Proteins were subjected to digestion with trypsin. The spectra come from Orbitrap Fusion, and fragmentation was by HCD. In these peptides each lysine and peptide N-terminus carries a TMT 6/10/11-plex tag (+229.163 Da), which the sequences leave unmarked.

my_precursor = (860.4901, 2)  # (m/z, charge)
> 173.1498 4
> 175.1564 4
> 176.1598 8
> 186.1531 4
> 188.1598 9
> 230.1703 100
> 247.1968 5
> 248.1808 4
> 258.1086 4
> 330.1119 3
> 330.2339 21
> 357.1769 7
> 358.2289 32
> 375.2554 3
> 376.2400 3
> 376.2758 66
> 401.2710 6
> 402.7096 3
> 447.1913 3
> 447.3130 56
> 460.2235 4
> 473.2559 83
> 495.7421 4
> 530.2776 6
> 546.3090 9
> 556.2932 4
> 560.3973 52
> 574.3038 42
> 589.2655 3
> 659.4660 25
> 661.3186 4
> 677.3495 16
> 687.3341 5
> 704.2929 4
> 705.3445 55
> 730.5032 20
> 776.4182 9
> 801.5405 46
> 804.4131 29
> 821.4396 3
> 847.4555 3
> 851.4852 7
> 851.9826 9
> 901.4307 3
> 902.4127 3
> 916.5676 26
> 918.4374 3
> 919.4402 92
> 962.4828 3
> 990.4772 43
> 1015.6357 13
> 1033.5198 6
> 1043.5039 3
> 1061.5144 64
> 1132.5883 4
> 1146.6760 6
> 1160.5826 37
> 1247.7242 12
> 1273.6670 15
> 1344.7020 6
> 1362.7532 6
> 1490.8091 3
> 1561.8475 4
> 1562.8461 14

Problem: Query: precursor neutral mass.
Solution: First m/z − 1.00728, then × 2: 1718.966 Da.

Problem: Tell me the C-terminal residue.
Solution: That is lysine (K).

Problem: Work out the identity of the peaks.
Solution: 376.2758 y1, 447.3130 y2, 560.3973 y3, 659.4660 y4, 730.5032 y5, 801.5405 y6, 401.2710 y6 2+, 916.5676 y7, 1015.6357 y8, 1146.6760 y9, 1247.7242 y10, 1362.7532 y11, 358.2289 b1, 473.2559 b2, 574.3038 b3, 705.3445 b4, 804.4131 b5, 919.4402 b6, 990.4772 b7, 1061.5144 b8, 1160.5826 b9, 1273.6670 b10, 1344.7020 b11, 556.2932 b3-H2O, 687.3341 b4-H2O, 901.4307 b6-H2O, 902.4127 b6-NH3, 1043.5039 b8-H2O, 330.2339 a1, 546.3090 a3, 677.3495 a4, 776.4182 a5, 962.4828 a7, 1033.5198 a8, 1132.5883 a9, 851.4852 precursor-H2O 2+, 851.9826 precursor-NH3 2+, 258.1086 DAA internal, 357.1769 VDAA internal, 447.1913 DTMV internal, 230.1703 intact tag

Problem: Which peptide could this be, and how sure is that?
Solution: QDTMVDAAVLAK
Conf.: very strong, 99%
Alternative assignments: none close